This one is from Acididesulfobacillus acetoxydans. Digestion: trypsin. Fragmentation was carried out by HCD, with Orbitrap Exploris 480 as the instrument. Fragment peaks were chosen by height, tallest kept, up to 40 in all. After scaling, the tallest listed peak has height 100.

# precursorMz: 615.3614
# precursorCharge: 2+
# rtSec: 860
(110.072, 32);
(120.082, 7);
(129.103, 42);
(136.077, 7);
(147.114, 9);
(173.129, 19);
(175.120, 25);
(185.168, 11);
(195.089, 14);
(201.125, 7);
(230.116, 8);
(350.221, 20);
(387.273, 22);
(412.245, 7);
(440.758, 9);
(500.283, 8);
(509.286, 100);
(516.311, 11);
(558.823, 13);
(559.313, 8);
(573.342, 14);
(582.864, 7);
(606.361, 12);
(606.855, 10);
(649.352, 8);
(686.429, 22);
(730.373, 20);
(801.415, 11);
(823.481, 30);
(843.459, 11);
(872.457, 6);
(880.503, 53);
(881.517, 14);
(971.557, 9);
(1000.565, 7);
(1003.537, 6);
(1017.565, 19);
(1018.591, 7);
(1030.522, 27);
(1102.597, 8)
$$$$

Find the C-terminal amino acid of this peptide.
Arginine, i.e. R.

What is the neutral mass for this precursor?
A neutral mass of 1228.708 Da follows from (m/z − 1.00728) × 2.

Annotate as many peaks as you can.
110.072	imm. H
175.120	y1
185.168	a2
195.089	int(HG)
350.221	b3
387.273	y3
412.245	y7^2
440.758	y8^2
500.283	y9-H2O^2
509.286	y9^2
558.823	y10^2
573.342	y5
606.361	precursor-H2O^2
606.855	precursor-NH3^2
686.429	y6
823.481	y7
843.459	b8
880.503	y8
1017.565	y9

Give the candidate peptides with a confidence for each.
LVHGHIADLVR (confidence 99%)
Another precursor seems to contribute: TVSAAAPDLTER, charge 2, m/z 615.82; its peaks: b2 201.125, y6 730.373, y7 801.415, y8 872.457, y10 1030.522